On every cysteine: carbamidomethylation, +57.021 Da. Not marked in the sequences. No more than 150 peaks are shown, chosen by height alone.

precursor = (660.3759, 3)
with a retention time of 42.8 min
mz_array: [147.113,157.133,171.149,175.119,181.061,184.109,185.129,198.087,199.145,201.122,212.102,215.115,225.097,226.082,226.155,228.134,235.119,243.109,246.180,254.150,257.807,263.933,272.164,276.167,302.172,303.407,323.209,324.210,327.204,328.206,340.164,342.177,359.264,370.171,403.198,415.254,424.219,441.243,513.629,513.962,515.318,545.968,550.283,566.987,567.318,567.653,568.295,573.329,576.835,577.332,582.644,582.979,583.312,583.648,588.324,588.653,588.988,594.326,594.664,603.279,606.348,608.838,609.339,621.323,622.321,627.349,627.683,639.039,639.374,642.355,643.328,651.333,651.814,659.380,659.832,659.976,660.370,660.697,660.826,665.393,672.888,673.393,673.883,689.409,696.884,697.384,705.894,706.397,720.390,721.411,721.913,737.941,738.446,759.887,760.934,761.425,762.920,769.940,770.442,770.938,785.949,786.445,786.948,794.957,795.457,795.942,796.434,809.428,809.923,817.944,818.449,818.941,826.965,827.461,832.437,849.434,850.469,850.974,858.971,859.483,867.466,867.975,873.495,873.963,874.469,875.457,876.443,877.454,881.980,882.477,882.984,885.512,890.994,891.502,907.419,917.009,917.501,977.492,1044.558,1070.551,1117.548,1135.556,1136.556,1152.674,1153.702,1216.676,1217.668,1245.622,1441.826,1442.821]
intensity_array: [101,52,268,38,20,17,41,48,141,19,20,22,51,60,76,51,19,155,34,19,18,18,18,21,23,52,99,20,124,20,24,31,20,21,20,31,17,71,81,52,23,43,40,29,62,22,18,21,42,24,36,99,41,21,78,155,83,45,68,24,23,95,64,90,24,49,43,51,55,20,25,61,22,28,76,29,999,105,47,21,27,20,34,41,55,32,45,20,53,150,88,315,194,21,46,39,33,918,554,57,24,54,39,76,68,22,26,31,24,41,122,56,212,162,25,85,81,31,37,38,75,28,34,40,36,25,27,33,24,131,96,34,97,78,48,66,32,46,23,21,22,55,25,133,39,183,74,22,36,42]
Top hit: VVQNPPKPVM[+15.9949]TTRPTAVK
Assignment confidence: secure, 99%
Modifications: oxidation on M10; Elemental formula: C87H151N25O25S; Monoisotopic mass: 1978.1034 Da; Precursor error: +1.3 ppm; Matched intensity: 52%
Assigned peaks:
m/z 147.113: y1
m/z 171.149: a2
m/z 184.109: internal NP-CO
m/z 199.145: b2
m/z 201.122: y4-NH3^2
m/z 212.102: internal NP
m/z 215.115: internal QN-CO
m/z 226.155: internal PK
m/z 228.134: internal VQ
m/z 243.109: internal QN
m/z 246.180: y2
m/z 323.209: internal PPK
m/z 324.210: internal PPK isotope
m/z 327.204: b3
m/z 328.206: b3 isotope
m/z 340.164: internal QNP
m/z 342.177: internal VQN
m/z 424.219: b4-NH3
m/z 441.243: b4
m/z 515.318: y5
m/z 608.838: y11^2
m/z 609.339: y11^2 isotope
m/z 639.039: p-CH4SO^3
m/z 639.374: p-CH4SO^3 isotope
m/z 672.888: y12^2
m/z 673.393: y12^2 isotope
m/z 721.411: y13^2
m/z 721.913: y13^2 isotope
m/z 737.941: y14-CH4SO^2
m/z 738.446: y14-CH4SO^2 isotope
m/z 760.934: y14-H2O^2
m/z 761.425: y14-NH3^2
m/z 769.940: y14^2
m/z 770.442: y14^2 isotope
m/z 770.938: y14^2 2nd isotope
m/z 818.449: y15-NH3^2
m/z 826.965: y15^2
m/z 827.461: y15^2 isotope
m/z 858.971: b16-NH3^2
m/z 867.466: b16^2
m/z 867.975: b16^2 isotope
m/z 881.980: y16-H2O^2
m/z 882.477: y16-NH3^2
m/z 882.984: y16-NH3^2 isotope
m/z 890.994: y16^2
m/z 891.502: y16^2 isotope
m/z 917.009: b17^2
m/z 1152.674: y11-CH4SO
m/z 1216.676: y11
m/z 1441.826: y13
m/z 1442.821: y13 isotope

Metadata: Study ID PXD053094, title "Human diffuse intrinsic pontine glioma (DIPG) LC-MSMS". This sample is of Homo sapiens origin. Sample details: material: anti-Flag immunoprecipitate from whole-cell lysate; extract: Flag affinity pull-down, SDS-PAGE gel bands. Proteolysis: trypsin. Recorded with HCD fragmentation (instrument: Q Exactive HF).